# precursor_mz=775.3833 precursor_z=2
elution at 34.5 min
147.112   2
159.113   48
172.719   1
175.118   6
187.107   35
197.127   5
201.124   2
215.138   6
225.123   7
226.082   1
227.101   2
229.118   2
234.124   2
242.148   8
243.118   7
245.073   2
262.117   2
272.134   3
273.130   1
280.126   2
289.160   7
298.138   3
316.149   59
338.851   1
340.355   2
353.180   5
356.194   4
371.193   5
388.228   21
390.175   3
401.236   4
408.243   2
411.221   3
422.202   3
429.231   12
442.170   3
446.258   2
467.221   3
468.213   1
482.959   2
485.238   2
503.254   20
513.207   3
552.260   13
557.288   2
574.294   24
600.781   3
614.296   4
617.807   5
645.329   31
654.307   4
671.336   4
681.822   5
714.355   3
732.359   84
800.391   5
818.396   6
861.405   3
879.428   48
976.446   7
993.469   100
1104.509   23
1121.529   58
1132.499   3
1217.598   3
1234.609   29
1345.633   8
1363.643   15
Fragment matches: y9 993.47; y7 732.36; b3 316.15; y10 1121.53; y8 879.43; a2 159.11; b2 187.11; y6 645.33; y11 1234.61; y5 574.29; y10-NH3 1104.51; y3 388.23; y4 503.25; y12 1363.64; y10-H2O++ 552.26; b4 429.23; int(LQ) 242.15; y12-H2O 1345.63; y2 289.16; y9-NH3 976.45; b7 818.40; y1 175.12; int(ELQ-H2O) 353.18; y11++ 617.81; b7-H2O 800.39; int(ELQ) 371.19; b6 671.34; b6-NH3 654.31; a4 401.24; int(LQN) 356.19; int(QNF) 390.18; y2-NH3 272.13; b3-H2O 298.14; b4-H2O 411.22; y7-H2O 714.36; b5 557.29; int(VE) 229.12; int(NF) 262.12; int(VE-CO) 201.12; int(NF-CO) 234.12
Assignment: SVELQNFSAADVNR
Confidence: very strong, 99%
Modified residues: none
Calculated mass: 1548.7532 Da
Mass error: -0.8 ppm
Share of listed intensity explained: 90%

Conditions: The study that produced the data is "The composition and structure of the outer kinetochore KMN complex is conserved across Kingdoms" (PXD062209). Biological source: Arabidopsis thaliana. Experimental condition: material: cell suspension culture; extract: GSrhino affinity purification, on-bead digest. Digest: trypsin. The measurements were made on Q Exactive.